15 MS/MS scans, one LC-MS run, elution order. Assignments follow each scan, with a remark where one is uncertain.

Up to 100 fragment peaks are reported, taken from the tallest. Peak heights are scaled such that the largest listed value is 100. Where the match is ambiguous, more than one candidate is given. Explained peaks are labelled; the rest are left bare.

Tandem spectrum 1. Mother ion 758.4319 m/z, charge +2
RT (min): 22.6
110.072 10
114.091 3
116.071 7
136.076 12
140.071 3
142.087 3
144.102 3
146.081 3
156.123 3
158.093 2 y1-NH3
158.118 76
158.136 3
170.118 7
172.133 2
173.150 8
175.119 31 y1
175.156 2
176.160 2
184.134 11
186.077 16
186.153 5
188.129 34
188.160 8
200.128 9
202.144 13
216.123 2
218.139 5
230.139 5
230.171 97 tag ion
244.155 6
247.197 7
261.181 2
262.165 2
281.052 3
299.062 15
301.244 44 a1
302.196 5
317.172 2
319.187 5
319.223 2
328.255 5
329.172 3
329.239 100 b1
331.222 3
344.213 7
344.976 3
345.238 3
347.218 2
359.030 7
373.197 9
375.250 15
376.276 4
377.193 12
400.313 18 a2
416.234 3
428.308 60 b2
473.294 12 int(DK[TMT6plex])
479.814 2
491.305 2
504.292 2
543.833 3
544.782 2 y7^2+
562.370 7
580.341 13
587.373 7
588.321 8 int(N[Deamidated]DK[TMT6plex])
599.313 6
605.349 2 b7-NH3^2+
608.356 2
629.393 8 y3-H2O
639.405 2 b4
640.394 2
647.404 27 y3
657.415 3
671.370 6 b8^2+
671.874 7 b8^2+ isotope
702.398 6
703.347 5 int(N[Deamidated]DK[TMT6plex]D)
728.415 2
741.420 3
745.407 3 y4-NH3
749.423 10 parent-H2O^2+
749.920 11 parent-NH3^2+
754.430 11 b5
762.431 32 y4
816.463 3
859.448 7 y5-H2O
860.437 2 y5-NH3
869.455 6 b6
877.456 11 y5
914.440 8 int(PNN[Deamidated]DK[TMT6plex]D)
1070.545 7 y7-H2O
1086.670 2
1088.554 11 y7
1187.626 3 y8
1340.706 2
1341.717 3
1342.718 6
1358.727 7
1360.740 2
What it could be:
* [TMT6plex]-VVPNN[Deamidated]DK[TMT6plex]DR [98%]
Theoretical neutral mass: 1514.8459 Da
Intensity explained: 54%
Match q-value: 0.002
Protein's organism: Mus musculus

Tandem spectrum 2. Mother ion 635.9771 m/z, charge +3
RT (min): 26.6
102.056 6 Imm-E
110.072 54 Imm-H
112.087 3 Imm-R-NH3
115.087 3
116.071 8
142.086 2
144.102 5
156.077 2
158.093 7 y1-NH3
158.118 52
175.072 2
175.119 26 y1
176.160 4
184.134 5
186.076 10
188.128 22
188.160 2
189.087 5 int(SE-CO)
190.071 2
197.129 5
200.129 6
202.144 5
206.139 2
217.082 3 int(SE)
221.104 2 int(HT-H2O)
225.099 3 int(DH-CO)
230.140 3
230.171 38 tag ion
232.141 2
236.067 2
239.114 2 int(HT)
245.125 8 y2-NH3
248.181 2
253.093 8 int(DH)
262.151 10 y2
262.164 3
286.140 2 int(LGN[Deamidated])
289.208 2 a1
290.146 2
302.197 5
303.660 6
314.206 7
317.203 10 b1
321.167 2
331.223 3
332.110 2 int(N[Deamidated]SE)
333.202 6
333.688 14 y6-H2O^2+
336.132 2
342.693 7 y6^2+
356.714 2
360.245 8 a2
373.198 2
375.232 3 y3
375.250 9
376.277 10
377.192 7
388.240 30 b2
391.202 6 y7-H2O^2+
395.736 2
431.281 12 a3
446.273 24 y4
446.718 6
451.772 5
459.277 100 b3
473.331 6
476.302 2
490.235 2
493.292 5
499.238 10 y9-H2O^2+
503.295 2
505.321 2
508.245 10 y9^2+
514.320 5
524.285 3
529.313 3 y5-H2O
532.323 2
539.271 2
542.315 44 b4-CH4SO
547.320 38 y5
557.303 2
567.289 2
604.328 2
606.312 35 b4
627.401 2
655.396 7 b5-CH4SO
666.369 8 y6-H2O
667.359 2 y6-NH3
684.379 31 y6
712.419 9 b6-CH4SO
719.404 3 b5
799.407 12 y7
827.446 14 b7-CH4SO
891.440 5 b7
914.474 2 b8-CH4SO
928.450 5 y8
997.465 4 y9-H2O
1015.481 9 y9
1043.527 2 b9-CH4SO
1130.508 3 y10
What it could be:
* [TMT6plex]-SAAM[Oxidation]LGN[Deamidated]SEDHTALSR [99%]
Theoretical neutral mass: 1904.9101 Da
Intensity explained: 71%
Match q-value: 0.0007
Protein's organism: Mus musculus

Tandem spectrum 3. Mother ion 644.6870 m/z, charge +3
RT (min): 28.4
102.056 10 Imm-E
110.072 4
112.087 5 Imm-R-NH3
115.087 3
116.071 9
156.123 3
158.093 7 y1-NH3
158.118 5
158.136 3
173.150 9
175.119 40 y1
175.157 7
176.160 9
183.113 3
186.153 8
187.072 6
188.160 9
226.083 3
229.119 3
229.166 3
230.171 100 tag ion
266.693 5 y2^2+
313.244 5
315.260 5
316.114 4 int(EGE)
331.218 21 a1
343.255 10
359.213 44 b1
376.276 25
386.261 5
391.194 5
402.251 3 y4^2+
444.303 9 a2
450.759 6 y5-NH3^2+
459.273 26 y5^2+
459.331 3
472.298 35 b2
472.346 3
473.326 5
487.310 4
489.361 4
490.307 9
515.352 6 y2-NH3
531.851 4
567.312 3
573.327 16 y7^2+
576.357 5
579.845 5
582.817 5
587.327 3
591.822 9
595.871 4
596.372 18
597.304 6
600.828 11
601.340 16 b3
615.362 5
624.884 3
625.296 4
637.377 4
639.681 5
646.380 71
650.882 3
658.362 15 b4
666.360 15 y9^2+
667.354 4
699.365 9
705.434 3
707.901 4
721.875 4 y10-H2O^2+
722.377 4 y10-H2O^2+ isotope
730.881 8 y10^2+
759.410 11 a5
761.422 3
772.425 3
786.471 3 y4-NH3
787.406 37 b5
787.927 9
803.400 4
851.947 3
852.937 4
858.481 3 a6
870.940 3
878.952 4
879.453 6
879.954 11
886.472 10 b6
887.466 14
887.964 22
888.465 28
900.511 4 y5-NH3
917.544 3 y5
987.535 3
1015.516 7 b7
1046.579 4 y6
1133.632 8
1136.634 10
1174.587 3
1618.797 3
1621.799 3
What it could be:
* [TMT6plex]-ELEGEVENE[Methyl]QK[TMT6plex]R [90%]
Theoretical neutral mass: 1931.0366 Da
Intensity explained: 49%
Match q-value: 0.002

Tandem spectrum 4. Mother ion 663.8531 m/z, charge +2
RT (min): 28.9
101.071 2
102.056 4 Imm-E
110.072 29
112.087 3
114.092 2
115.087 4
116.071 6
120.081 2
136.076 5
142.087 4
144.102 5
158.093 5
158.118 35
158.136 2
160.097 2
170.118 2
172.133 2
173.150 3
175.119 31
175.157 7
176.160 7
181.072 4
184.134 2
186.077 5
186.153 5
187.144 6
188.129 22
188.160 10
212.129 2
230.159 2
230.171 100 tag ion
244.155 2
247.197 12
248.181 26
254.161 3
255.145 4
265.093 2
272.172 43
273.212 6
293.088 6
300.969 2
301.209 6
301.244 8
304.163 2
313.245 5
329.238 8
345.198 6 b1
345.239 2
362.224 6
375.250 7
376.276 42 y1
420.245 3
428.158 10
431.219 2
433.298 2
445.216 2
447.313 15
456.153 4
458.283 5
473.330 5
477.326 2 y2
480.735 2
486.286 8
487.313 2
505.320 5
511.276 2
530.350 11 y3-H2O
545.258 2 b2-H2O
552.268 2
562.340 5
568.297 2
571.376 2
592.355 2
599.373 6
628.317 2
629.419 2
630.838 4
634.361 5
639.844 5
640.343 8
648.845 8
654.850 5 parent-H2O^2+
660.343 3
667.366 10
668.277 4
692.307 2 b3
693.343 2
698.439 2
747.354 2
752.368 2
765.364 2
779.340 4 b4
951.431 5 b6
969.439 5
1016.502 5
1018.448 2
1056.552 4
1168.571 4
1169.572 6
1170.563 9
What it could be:
* [TMT6plex]-DW[Dioxidation]ESATK[TMT6plex] [40%]

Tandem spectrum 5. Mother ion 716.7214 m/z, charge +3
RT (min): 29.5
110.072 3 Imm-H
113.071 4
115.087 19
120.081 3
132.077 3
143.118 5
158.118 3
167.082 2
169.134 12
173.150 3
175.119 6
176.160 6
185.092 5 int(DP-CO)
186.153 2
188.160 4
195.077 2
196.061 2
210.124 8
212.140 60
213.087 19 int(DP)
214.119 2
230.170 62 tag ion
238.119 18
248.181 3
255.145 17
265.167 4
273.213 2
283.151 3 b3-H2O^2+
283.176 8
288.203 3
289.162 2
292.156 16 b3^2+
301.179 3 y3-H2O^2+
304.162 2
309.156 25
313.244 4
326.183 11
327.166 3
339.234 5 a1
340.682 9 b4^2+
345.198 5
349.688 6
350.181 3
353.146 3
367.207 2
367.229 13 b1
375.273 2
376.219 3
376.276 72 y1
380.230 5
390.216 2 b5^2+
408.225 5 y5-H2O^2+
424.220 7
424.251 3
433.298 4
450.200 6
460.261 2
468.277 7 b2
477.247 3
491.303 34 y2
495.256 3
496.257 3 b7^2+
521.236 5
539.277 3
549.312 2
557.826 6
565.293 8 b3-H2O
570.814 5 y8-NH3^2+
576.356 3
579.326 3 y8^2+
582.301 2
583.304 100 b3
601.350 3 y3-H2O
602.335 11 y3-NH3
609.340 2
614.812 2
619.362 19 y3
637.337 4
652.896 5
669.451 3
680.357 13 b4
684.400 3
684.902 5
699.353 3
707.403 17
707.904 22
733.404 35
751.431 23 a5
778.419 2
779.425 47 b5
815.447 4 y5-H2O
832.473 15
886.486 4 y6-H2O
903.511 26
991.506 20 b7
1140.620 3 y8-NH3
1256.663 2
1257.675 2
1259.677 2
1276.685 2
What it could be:
* [TMT6plex]-HTDPVPDPRAVN[Deamidated]QDK[TMT6plex] [80%]
* [TMT6plex]-HTDPVPDPRAVNQDK[TMT6plex] isolated at M+1 [10%]

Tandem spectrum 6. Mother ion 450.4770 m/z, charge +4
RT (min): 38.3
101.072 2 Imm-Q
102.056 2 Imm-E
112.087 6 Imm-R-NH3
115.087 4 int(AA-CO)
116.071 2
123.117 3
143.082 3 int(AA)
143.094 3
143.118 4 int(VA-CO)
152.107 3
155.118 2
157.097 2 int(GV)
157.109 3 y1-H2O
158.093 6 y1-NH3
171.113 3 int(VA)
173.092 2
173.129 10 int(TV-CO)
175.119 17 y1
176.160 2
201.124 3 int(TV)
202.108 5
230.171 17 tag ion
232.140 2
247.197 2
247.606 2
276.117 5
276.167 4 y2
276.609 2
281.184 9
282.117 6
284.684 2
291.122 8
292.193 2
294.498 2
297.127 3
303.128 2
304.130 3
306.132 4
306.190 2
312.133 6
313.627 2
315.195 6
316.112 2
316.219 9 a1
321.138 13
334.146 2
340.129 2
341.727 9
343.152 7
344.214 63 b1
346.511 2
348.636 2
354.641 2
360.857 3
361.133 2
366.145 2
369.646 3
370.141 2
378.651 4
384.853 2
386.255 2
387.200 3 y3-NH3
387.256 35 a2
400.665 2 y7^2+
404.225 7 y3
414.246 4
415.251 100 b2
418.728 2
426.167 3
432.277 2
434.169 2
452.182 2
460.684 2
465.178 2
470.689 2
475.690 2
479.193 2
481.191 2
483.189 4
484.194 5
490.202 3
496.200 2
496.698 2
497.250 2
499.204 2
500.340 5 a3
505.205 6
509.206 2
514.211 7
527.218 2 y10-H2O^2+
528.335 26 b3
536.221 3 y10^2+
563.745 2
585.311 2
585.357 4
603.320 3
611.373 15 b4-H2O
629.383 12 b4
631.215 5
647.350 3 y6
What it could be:
* [TMT6plex]-NALTVAAEDSGVQTR, carrying a calcium ion in place of two protons (+37.947 Da) at an undetermined site [90%]
Protein's organism: Mus musculus

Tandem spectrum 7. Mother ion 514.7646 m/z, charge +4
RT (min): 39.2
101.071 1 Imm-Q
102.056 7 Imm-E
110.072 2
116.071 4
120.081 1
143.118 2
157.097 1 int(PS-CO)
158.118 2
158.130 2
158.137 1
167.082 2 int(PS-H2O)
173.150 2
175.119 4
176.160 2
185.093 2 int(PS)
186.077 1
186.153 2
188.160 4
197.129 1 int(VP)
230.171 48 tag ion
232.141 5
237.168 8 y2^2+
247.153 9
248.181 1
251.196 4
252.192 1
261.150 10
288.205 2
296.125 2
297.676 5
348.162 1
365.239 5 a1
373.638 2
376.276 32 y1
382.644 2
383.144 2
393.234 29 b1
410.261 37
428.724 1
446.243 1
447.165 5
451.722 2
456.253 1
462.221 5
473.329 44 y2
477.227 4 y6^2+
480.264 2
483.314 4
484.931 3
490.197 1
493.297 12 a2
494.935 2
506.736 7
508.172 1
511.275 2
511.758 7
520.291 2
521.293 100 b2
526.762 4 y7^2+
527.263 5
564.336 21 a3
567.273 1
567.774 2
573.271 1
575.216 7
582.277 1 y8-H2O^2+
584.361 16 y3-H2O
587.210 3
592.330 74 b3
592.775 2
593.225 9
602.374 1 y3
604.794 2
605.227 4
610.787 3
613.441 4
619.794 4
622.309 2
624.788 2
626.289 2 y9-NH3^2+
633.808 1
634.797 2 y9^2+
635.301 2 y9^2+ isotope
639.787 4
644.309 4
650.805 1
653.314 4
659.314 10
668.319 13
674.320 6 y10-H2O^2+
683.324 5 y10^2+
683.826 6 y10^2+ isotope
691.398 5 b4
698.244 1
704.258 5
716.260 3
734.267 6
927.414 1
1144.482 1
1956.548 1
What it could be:
* [TMT6plex]-YQAVPSEVPSEEPK[TMT6plex] plus a calcium ion in place of two protons (+37.947 Da), site not determined [90%]
Protein's organism: Mus musculus

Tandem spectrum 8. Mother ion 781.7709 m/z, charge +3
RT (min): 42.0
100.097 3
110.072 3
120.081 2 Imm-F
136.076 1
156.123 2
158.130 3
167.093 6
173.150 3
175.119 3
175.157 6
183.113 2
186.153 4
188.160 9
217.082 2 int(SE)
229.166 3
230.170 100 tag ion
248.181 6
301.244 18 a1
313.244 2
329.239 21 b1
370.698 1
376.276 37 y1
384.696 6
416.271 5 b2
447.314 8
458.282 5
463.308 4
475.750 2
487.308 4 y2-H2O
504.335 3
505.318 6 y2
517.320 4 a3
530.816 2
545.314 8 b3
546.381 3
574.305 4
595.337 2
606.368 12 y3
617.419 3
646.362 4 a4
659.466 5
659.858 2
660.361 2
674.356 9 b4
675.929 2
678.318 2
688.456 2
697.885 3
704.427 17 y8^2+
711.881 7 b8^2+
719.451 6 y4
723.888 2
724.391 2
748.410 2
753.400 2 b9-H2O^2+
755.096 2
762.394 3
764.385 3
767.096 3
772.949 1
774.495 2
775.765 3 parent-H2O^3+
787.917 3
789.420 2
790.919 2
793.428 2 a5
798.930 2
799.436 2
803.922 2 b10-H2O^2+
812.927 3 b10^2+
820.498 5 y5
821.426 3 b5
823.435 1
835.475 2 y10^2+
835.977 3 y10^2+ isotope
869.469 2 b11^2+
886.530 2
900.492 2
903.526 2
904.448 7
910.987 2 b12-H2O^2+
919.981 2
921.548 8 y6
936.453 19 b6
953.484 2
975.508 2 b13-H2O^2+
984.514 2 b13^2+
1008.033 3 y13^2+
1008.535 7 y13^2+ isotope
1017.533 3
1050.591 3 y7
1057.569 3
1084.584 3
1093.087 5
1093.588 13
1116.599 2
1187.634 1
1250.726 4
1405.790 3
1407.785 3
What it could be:
* [TMT6plex]-VSEEFDK[TMT6plex]ETTLTEK[TMT6plex] [99%]
Theoretical neutral mass: 2342.2826 Da
Intensity explained: 62%
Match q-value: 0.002
Protein's organism: Mus musculus

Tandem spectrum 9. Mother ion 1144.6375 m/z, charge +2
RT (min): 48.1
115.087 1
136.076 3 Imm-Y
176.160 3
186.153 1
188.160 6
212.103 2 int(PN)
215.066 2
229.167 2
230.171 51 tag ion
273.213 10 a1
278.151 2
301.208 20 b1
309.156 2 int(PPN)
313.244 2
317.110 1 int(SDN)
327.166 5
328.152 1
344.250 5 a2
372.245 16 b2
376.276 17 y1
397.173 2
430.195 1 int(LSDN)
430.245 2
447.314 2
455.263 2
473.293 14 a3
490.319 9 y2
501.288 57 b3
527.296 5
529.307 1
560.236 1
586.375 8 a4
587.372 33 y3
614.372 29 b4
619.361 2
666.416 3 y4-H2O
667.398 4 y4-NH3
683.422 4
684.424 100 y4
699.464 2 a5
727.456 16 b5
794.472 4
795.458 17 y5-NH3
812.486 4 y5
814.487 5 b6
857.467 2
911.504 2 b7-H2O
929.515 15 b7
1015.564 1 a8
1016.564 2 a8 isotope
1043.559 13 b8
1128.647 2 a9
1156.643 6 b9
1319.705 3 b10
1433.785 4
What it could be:
* [TMT6plex]-AAEILSDNIYRQPPNK[TMT6plex] isolated at M+1 [75%]
* [TMT6plex]-AAEILSDNIYRQ[Deamidated]PPNK[TMT6plex] [15%]
Protein's organism: Mus musculus

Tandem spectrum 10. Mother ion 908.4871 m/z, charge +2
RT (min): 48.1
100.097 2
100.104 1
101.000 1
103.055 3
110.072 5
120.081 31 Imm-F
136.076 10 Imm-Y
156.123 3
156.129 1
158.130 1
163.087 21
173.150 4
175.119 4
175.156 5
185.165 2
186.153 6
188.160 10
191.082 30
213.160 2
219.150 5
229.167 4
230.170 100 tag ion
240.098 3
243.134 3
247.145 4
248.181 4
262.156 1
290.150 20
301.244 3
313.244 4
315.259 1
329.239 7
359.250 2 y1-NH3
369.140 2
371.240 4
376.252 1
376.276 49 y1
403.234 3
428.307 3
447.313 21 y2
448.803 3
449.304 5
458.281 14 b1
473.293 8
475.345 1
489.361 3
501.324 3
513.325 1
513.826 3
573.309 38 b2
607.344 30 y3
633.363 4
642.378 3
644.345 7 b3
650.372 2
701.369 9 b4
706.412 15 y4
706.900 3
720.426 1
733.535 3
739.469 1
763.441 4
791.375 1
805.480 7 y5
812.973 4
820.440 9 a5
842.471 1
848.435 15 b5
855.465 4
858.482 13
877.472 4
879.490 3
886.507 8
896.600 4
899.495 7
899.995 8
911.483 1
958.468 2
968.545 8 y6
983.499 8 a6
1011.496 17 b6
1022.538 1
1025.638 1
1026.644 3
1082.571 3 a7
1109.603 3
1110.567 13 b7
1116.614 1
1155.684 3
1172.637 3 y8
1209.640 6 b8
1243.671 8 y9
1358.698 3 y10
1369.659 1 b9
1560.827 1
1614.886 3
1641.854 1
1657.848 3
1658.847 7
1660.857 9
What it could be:
* [TMT6plex]-K[Succinyl]DAGFYVVC[Carbamidomethyl]AK[TMT6plex] [90%]
Theoretical neutral mass: 1814.9643 Da
Intensity explained: 57%
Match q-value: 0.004
Protein's organism: Mus musculus

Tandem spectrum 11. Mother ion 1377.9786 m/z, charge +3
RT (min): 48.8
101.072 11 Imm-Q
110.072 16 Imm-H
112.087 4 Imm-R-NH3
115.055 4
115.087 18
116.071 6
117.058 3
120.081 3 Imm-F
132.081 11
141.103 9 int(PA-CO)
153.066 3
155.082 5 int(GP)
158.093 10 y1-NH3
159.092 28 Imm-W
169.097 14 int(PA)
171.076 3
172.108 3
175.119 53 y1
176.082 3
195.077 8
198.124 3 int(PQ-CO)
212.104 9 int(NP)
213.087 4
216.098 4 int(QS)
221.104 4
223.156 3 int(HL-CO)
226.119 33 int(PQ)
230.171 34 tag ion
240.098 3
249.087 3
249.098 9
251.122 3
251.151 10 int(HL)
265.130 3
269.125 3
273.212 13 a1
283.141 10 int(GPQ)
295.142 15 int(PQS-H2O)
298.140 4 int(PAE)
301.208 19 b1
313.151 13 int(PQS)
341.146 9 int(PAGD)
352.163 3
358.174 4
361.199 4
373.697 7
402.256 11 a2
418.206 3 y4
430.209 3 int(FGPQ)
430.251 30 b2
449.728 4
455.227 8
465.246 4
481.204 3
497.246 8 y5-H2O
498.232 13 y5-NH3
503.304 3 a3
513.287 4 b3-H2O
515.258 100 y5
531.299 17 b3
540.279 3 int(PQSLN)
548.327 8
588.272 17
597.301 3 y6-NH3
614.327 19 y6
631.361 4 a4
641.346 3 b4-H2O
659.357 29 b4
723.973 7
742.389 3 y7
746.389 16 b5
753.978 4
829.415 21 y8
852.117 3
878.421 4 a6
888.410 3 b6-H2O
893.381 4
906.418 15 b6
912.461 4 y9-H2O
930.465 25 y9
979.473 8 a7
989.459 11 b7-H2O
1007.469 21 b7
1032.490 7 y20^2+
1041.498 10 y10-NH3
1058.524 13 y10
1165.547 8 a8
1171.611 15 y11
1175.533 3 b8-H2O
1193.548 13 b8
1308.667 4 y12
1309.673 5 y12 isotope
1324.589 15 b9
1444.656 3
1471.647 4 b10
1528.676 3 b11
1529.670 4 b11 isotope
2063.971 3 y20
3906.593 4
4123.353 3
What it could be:
* [TMT6plex]-AETQSC[Carbamidomethyl]TWMFGPQSLNPAEGSGEQHLQTSQVPAGDR isolated at M+1 [95%]
Theoretical neutral mass: 4129.9061 Da
Intensity explained: 82%
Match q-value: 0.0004
Protein's organism: Mus musculus

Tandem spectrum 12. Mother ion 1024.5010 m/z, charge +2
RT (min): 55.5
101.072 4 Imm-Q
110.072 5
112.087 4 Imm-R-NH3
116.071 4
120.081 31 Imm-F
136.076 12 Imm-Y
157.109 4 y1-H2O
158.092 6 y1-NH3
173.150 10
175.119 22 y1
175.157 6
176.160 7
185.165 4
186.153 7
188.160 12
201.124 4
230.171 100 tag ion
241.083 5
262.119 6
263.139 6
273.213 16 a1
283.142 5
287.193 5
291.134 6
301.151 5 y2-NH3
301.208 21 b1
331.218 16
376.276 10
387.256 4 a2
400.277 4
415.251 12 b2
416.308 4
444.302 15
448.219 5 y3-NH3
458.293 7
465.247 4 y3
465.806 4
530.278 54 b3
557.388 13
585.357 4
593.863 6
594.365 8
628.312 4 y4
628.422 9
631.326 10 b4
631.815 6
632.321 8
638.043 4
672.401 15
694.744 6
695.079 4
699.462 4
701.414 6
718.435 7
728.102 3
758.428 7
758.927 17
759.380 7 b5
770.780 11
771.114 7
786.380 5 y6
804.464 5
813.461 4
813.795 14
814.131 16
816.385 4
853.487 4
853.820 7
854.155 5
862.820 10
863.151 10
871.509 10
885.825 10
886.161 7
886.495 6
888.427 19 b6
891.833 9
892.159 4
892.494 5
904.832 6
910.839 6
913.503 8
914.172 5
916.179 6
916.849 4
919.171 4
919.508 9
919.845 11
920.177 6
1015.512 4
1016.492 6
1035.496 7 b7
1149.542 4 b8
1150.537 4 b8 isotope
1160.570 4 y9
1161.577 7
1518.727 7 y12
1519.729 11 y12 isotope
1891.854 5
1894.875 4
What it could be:
* [TMT6plex]-ANDTQEFNLSAYFE[Methyl]R [90%]
Theoretical neutral mass: 2046.9850 Da
Intensity explained: 43%
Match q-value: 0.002
Protein's organism: Mus musculus

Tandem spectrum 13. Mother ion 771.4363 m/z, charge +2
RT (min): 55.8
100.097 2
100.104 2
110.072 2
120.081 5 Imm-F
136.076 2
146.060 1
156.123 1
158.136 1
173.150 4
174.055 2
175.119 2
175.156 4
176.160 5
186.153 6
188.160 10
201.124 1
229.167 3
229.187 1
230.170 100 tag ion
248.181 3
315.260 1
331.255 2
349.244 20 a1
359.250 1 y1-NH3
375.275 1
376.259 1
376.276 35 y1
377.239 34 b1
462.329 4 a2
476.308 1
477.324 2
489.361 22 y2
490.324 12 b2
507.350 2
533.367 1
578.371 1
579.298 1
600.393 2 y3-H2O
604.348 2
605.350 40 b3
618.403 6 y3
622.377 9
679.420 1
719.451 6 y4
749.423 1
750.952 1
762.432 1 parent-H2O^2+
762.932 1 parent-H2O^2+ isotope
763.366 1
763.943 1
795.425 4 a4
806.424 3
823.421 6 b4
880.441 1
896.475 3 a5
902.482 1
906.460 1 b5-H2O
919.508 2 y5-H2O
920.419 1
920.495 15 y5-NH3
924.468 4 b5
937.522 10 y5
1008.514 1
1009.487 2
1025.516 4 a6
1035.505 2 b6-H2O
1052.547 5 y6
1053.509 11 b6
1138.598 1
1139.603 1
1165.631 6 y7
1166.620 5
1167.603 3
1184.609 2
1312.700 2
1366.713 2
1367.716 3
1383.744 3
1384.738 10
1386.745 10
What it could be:
* [TMT6plex]-FLDW[Dioxidation]TELK[TMT6plex] [90%]
Theoretical neutral mass: 1540.8543 Da
Intensity explained: 73%
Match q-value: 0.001
Protein's organism: Mus musculus

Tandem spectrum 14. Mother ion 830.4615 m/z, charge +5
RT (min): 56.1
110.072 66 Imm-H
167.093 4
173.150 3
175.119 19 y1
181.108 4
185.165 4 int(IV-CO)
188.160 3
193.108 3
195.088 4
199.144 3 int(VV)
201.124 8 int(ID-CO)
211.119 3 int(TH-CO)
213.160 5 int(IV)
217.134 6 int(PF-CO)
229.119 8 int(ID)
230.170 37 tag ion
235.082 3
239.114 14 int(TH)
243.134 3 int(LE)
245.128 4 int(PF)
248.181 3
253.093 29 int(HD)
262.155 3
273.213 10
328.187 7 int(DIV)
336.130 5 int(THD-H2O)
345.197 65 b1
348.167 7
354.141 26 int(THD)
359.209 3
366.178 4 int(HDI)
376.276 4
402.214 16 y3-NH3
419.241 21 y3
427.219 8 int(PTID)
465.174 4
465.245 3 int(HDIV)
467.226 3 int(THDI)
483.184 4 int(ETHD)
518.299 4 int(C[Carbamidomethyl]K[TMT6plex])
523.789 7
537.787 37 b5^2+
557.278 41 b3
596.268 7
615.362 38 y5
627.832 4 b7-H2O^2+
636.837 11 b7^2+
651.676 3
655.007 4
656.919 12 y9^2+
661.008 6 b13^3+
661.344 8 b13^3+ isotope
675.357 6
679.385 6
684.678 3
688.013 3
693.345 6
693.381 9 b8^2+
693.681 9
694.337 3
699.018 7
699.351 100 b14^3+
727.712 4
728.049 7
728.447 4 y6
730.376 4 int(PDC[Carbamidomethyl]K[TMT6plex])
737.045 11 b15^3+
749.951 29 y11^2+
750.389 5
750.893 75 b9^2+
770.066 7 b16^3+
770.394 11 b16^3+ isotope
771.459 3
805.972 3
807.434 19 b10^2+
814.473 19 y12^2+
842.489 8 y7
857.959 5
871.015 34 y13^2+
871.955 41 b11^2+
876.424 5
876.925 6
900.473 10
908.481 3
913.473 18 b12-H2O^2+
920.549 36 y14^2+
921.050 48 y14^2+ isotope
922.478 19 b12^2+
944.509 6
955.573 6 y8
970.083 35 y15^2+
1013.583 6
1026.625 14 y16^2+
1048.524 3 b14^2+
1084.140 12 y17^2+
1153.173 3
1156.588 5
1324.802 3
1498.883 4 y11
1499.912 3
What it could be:
* [TMT6plex]-DPDC[Carbamidomethyl]K[TMT6plex]PTIDLETHDIVVIEGEK[TMT6plex]LNIPVPFR isolated at M+1 [99%]
Theoretical neutral mass: 4146.2644 Da
Intensity explained: 85%
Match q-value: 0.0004
Protein's organism: Mus musculus

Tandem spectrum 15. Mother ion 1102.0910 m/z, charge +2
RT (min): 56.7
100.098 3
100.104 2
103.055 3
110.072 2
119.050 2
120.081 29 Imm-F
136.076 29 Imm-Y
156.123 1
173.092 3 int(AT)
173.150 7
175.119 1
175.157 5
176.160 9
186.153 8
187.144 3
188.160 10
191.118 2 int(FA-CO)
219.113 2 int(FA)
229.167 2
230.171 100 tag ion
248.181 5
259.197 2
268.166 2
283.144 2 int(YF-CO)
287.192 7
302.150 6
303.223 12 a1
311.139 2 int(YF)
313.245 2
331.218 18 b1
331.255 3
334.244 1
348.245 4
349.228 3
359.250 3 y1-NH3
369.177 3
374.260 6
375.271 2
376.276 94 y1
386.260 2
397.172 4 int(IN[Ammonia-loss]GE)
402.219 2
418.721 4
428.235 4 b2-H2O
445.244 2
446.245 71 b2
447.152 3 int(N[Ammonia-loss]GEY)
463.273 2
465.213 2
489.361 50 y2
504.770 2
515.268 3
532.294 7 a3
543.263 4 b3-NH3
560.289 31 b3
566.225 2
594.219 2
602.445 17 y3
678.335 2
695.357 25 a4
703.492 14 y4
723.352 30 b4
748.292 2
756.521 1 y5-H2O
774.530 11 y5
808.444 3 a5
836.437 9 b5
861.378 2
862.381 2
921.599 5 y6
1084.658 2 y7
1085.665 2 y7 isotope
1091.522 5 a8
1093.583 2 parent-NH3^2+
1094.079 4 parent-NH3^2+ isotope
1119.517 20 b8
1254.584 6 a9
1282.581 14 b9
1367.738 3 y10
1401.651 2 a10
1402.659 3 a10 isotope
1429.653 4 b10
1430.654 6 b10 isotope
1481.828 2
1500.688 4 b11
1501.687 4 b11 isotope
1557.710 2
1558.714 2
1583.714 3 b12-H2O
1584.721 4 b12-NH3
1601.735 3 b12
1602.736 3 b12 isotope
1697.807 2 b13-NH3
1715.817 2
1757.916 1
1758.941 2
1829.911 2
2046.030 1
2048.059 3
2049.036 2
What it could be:
* [TMT6plex]-TDNYIN[Ammonia-loss]GEYFATIIK[TMT6plex] [70%]

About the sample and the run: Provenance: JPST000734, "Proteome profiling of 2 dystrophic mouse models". The sample material stems from Mus musculus. Recorded for this sample: strain: C57BL/6 background; material: tibialis anterior muscle; health: mixed: healthy and Duchenne muscular dystrophy models; multiplexed genotypes: wild type, mdx, mdx52 (3 mice each); fraction: IEF fraction 37. enzyme=trypsin. Data were collected with HCD fragmentation on Q Exactive.